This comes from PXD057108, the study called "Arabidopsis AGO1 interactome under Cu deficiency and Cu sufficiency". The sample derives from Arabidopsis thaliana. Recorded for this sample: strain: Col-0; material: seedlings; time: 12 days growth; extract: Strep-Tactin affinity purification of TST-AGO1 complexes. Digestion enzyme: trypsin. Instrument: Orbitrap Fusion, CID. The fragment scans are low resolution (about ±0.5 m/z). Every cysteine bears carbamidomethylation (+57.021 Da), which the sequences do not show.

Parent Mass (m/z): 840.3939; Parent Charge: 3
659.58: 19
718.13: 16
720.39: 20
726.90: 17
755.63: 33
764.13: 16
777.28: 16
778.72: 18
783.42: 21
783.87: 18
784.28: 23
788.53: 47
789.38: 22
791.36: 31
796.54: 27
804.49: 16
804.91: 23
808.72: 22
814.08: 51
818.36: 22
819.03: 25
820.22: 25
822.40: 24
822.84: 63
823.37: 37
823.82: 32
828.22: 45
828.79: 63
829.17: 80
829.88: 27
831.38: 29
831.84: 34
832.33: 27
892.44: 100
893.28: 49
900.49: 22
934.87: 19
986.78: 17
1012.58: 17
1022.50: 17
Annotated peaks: y7 = 720.39; y8 = 791.36; b18 2+ = 900.49; b20 2+ = 986.78
Match: VAQHYGLVTMALDNGTGAGDGSDNR
Estimated confidence: tentative
Could also be: none
Precursor neutral mass: 2518.160 Da